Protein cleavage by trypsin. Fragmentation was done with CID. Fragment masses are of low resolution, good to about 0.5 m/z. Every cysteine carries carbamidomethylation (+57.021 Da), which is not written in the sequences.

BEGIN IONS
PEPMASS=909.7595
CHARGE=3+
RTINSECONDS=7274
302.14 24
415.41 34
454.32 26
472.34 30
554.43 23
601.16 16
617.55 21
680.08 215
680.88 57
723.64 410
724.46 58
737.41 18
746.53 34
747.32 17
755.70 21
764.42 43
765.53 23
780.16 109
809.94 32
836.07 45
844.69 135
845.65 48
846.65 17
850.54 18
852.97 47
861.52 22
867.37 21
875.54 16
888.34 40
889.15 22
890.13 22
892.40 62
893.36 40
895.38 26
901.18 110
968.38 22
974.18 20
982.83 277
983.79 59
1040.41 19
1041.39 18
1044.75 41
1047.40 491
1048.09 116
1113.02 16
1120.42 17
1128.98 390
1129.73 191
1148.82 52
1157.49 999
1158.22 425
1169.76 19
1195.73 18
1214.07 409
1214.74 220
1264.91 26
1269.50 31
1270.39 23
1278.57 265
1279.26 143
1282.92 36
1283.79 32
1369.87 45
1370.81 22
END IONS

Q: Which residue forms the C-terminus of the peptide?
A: Lysine, symbol K.

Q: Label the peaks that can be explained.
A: 554.43 y4, 861.52 y6 +FC, 680.08 y10^2, 723.64 y11^2 +S, 780.16 y12^2 +L, 844.69 y13^2 +E, 901.18 y14^2 +I, 982.83 y15^2 +Y, 1047.40 y16^2 +E, 1128.98 y17^2 +Y, 1157.49 y18^2 +G, 1214.07 y19^2 +L, 1278.57 y20^2 +E, 302.14 b3 +TAE, 415.41 b4 +L, 472.34 b5 +G, 764.42 b7 +YE, 454.32 b5-H2O, 765.53 b7 13C

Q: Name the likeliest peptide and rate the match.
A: TAELGYEYIELSPREDFCPFYK, secure

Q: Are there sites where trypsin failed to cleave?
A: Uncut after R14; total 1.